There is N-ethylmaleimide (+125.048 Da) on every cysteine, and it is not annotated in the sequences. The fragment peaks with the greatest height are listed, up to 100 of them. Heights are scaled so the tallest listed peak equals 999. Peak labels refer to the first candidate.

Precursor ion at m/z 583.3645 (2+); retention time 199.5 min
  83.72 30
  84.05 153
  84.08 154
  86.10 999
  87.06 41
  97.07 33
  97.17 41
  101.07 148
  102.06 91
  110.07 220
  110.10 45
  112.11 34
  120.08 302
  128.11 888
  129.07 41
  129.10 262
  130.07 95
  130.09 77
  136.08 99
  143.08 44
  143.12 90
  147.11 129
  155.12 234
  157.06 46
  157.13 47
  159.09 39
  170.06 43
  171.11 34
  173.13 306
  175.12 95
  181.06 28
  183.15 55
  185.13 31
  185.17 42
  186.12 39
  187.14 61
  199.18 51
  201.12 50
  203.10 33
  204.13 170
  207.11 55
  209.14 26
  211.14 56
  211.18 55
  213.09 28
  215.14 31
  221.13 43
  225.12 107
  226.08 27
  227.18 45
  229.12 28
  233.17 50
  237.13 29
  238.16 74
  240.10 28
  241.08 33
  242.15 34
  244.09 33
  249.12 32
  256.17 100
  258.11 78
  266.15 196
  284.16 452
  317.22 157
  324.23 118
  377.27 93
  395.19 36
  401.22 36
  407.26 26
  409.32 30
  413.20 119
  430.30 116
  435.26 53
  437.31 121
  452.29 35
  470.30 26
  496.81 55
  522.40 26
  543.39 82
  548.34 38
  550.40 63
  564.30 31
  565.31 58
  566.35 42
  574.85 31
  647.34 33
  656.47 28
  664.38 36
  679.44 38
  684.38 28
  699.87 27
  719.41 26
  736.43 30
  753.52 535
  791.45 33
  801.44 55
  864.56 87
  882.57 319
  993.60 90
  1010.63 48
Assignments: {"84.05": "immonium E-H2O", "84.08": "immonium K-NH3", "86.10": "immonium L/I", "101.07": "immonium Q", "102.06": "immonium E", "128.11": "a1", "129.10": "y1-H2O", "130.09": "y1-NH3", "143.12": "LG-CO internal", "147.11": "y1", "171.11": "LG internal", "183.15": "PL-CO internal", "186.12": "y2-H2O", "199.18": "LL-CO internal", "204.13": "y2", "211.14": "PL internal", "227.18": "LL internal", "240.10": "QE-H2O internal", "256.17": "a2", "258.11": "QE internal", "266.15": "b2-H2O", "284.16": "b2", "317.22": "y3", "324.23": "PLL internal", "377.27": "y7++", "395.19": "b3-H2O", "413.20": "b3", "430.30": "y4", "437.31": "PLLL internal", "496.81": "y9-H2O++", "543.39": "y5", "550.40": "PLLLL internal", "574.85": "prec-NH3++", "656.47": "y6", "736.43": "b6", "753.52": "y7", "864.56": "y8-H2O", "882.57": "y8", "993.60": "y9-NH3", "1010.63": "y9"}
Suggested sequence: (+42.01)-LQEPLLLLGK
Confidence in the match: 0.80
Other contenders: none close
Measured neutral mass: 1164.714 Da

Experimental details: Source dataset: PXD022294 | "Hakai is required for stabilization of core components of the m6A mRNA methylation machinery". The material is from Drosophila melanogaster. Experimental condition: strain: S2R+; material: cells; genotype: control knockdown (lacZ dsRNA). Proteins were cut into peptides with trypsin. MS instrument: Q Exactive Plus | fragmentation: HCD.